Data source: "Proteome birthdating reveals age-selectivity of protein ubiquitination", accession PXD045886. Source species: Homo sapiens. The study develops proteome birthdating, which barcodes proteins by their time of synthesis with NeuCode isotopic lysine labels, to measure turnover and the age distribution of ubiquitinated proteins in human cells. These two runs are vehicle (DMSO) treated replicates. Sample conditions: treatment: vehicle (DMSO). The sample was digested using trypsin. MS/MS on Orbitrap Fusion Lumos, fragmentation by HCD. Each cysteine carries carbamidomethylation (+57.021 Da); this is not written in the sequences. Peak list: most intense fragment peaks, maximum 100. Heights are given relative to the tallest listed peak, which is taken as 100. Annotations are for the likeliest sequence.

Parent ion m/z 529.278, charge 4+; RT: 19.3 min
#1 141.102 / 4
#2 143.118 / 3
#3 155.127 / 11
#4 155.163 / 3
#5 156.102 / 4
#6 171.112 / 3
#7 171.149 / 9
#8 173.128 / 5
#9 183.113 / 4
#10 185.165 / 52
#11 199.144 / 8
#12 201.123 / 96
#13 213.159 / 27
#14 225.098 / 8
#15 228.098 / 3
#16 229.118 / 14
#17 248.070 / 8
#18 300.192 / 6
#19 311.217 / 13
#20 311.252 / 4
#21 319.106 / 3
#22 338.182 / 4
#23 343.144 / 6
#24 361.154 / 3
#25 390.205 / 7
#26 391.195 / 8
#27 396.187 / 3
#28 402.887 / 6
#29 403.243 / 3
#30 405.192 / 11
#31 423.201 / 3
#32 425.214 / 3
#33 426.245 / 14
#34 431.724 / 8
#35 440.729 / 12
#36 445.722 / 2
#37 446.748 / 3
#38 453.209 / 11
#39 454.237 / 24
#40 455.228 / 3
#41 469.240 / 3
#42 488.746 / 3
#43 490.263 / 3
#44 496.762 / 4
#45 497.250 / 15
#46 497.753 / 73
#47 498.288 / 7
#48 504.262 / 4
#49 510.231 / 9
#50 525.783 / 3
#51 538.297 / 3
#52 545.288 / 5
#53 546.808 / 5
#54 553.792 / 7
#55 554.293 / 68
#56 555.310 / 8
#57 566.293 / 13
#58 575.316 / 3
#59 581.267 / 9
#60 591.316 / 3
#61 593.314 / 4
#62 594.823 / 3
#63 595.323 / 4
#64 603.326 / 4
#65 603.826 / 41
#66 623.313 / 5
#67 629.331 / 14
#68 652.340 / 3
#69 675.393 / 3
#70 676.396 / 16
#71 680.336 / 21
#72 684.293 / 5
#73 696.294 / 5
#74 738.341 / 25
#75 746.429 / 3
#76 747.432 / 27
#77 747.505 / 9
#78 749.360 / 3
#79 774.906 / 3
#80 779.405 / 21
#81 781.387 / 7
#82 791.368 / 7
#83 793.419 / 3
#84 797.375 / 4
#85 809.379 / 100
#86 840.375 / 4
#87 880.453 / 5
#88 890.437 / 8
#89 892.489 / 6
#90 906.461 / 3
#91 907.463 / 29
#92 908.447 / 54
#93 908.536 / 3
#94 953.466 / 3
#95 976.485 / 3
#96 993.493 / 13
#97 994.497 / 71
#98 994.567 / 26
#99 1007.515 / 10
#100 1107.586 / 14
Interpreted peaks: none made
Candidates, best first: no peptide assigned
Measured neutral mass: 2113.083 Da